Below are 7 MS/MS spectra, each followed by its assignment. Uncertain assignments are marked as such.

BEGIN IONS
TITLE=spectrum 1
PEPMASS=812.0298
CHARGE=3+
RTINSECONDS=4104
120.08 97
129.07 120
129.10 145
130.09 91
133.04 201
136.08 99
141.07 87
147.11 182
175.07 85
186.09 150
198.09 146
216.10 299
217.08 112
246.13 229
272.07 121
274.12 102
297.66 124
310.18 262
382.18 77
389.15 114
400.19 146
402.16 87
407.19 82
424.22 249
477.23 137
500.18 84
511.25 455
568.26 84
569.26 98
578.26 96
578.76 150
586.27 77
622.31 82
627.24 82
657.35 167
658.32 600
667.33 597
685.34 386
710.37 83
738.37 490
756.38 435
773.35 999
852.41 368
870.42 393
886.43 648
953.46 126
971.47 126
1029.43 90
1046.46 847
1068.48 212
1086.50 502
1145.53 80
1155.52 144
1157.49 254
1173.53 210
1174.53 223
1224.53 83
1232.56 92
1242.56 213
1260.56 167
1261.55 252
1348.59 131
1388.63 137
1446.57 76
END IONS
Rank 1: [Carbamidomethyl]-EGRWVANTDSSQC[Carbamidomethyl]IDFSNYK (prob. 0.65); alternatively E[Carbamidomethyl]GRWVANTDSSQC[Carbamidomethyl]IDFSNYK (prob. 0.05); alternatively other (prob. 0.30)
The doubt is over which residue is modified.
Fragment matches (top candidate): 773.35 is y6; 1046.46 is y8; 886.43 is y7; 658.32 is y5; 667.33 is b5-H2O; 1086.50 is b9; 738.37 is b6-H2O; 511.25 is y4; 756.38 is b6; 870.42 is b7; 685.34 is b5; 852.41 is b7-H2O; 216.10 is a2; 310.18 is y2; 1157.49 is y9-NH3; 1261.55 is y10; 424.22 is y3; 246.13 is internal C[Carbamidomethyl]I-CO; 1174.53 is y9; 1242.56 is b11-H2O; 1068.48 is b9-H2O; 1173.53 is b10; 133.04 is immonium C(cam); 147.11 is y1; 1260.56 is b11; 657.35 is a5; 578.76 is b10-NH3^2+; 186.09 is internal AN; 400.19 is b3; 129.10 is y1-H2O; 1155.52 is b10-H2O; 1388.63 is b12; 477.23 is b8-H2O^2+; 1348.59 is y11; 953.46 is b8-H2O; 971.47 is b8; 389.15 is internal C[Carbamidomethyl]ID; 217.08 is internal TD; 274.12 is internal C[Carbamidomethyl]I; 136.08 is immonium Y; 120.08 is immonium F; 578.26 is b10-H2O^2+; 1232.56 is a11; 130.09 is y1-NH3; 1029.43 is y8-NH3; 402.16 is internal ANTD; 175.07 is internal SS; 568.26 is b4-H2O; 407.19 is y3-NH3; 1145.53 is a10; 382.18 is b3-H2O; 586.27 is b4

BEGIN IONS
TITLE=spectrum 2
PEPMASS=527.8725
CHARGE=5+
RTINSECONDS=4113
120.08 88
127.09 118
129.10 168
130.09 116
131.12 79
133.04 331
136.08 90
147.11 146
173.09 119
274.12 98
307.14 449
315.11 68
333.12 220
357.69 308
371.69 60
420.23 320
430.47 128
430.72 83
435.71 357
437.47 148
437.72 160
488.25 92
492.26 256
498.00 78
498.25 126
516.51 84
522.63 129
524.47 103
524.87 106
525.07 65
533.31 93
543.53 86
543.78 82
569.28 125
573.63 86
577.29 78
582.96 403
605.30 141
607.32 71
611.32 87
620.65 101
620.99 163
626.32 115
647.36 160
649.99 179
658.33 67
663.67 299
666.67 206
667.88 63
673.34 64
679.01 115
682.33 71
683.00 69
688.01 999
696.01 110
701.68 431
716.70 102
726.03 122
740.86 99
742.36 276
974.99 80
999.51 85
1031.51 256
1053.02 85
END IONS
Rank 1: ADRVYHQLMGH[Carbamidomethyl]RPQLENLLC[Carbamidomethyl]K (prob. 0.50); alternatively ADRVYHQLMGHRPQLE[Carbamidomethyl]NLLC[Carbamidomethyl]K (prob. 0.15); alternatively ADRVYHQLM[Carbamidomethyl]GHRPQLENLLC[Carbamidomethyl]K (prob. 0.05); alternatively other (prob. 0.30)
The doubt is over which residue is modified.
Fragment matches (top candidate): 307.14 is y2; 701.68 is b17^3+; 582.96 is b14^3+; 435.71 is b7^2+; 133.04 is immonium C(cam); 420.23 is y3; 663.67 is b16^3+; 742.36 is b6; 492.26 is b8^2+; 129.10 is y1-H2O; 620.99 is b15^3+ M+1; 647.36 is y5; 147.11 is y1; 605.30 is b5; 130.09 is y1-NH3; 524.47 is precursor-NH3^5+; 620.65 is b15^3+; 533.31 is y4; 136.08 is immonium Y; 577.29 is b10-H2O^2+; 371.69 is b6^2+

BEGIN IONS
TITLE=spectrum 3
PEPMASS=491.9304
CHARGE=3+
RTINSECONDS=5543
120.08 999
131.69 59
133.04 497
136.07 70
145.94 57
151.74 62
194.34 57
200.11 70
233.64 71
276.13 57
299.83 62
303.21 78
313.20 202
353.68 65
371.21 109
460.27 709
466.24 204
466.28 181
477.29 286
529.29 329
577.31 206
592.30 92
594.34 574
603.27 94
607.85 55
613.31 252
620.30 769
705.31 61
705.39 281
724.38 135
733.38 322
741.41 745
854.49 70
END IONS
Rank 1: [Carbamyl]-RIFC[Carbamidomethyl]IFQYRK (prob. 0.90)
Fragment matches: 120.08 is immonium F; 620.30 is b4; 741.41 is y5; 460.27 is b3; 594.34 is y4; 133.04 is immonium C(cam); 733.38 is b5; 705.39 is a5; 577.31 is y4-NH3; 313.20 is b2; 466.28 is y3; 724.38 is y5-NH3; 371.21 is y5^2+; 603.27 is b4-NH3; 592.30 is a4; 303.21 is y2; 233.64 is y3^2+; 200.11 is b1; 854.49 is y6; 136.07 is immonium Y; 276.13 is internal FQ

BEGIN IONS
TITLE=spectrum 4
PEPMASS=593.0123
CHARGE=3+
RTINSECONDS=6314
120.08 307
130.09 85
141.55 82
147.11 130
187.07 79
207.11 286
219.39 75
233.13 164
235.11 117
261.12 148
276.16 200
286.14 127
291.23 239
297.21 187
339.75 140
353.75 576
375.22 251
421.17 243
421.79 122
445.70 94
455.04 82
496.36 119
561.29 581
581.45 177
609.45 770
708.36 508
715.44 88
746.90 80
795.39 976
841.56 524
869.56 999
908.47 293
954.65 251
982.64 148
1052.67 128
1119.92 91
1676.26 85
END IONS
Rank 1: LLRIIPYLSFGEVEK (prob. 0.99)
Fragment matches: 869.56 is b7; 795.39 is y7; 609.45 is b5; 561.29 is y5; 353.75 is b6^2+; 841.56 is a7; 708.36 is y6; 120.08 is immonium F; 908.47 is y8; 207.11 is internal SF-CO; 954.65 is a8; 375.22 is y3; 421.17 is internal SFGE; 276.16 is y2; 581.45 is a5; 233.13 is internal PY-CO; 261.12 is internal PY; 982.64 is b8; 147.11 is y1; 286.14 is internal GEV; 496.36 is b4; 235.11 is internal SF; 130.09 is y1-NH3; 187.07 is internal GE

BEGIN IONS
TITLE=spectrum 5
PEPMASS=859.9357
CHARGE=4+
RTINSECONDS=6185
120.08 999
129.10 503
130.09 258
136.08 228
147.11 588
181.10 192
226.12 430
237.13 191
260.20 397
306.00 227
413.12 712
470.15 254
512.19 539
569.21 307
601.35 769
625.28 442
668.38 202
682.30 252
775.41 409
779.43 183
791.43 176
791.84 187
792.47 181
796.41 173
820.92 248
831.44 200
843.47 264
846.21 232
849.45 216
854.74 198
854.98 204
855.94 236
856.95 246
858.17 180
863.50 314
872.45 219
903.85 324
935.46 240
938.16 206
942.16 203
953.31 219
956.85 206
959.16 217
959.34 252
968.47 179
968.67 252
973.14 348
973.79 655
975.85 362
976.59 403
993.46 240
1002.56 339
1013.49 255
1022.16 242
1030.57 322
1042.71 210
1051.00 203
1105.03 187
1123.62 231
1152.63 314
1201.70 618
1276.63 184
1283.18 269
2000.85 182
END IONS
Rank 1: DC[Carbamidomethyl]HVLTFSSSGSVSDH[Carbamidomethyl]LVLHPQLATGNFIIK (prob. 0.30); alternatively DC[Carbamidomethyl]HVLTFSSSGSVSDHLVLH[Carbamidomethyl]PQLATGNFIIK (prob. 0.05); alternatively DC[Carbamidomethyl]HVLTFSSSGSVSD[Carbamidomethyl]HLVLHPQLATGNFIIK (prob. 0.05); alternatively other (prob. 0.60)
The doubt is over which residue is modified.
Fragment matches (top candidate): 120.08 is immonium F; 601.35 is y11^2+; 413.12 is b3; 1201.70 is y11; 147.11 is y1; 512.19 is b4; 129.10 is y1-H2O; 625.28 is b5; 226.12 is internal PQ; 976.59 is y9; 260.20 is y2; 975.85 is y27^3+; 973.14 is b27^3+; 1030.57 is y18^2+; 863.50 is y8; 130.09 is y1-NH3; 1022.16 is b28^3+; 993.46 is b18^2+; 1123.62 is y20^2+; 938.16 is y26^3+; 237.13 is internal HV; 792.47 is y7

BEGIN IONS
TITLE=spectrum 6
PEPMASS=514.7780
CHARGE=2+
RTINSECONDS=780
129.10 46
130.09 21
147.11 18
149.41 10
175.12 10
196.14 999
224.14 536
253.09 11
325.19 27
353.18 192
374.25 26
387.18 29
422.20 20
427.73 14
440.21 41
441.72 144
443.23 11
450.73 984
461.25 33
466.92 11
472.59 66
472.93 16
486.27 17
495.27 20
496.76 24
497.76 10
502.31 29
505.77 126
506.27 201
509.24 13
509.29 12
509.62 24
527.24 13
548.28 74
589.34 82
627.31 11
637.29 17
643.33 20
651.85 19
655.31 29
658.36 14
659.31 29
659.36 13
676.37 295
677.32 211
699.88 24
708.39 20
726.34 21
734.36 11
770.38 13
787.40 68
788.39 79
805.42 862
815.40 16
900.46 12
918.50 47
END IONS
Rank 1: unidentified

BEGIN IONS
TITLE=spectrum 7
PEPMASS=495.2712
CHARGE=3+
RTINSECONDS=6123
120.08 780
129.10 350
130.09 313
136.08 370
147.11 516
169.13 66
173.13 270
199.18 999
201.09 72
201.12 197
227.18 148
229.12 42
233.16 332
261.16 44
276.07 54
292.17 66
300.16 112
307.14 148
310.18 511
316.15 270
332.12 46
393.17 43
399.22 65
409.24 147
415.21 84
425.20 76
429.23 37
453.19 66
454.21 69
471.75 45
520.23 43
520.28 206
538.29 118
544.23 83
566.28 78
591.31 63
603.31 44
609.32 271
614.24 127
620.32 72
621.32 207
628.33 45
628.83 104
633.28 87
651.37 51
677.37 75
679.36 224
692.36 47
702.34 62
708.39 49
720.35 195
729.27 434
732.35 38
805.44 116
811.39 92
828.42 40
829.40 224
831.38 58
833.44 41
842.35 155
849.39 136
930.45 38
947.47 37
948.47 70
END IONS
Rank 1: IISLDLPVAEVYK and an aluminium ion in place of three protons (+23.958 Da), position not fixed by the fragments (prob. 0.90)
Fragment matches: 199.18 is a2; 147.11 is y1; 310.18 is y2; 136.08 is immonium Y; 129.10 is y1-H2O; 130.09 is y1-NH3; 316.15 is internal SLD; 829.40 is y7; 227.18 is b2; 409.24 is y3; 811.39 is y7-H2O; 633.28 is y5; 415.21 is y7^2+; 544.23 is y4-H2O; 620.32 is y11-H2O^2+; 292.17 is y2-H2O; 471.75 is y8^2+; 520.23 is internal PVAE[Cation:Al]V; 732.35 is y6; 429.23 is internal ISLD

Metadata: Digestion of the proteins employed trypsin. Run on Orbitrap Exploris 480, fragmented with HCD.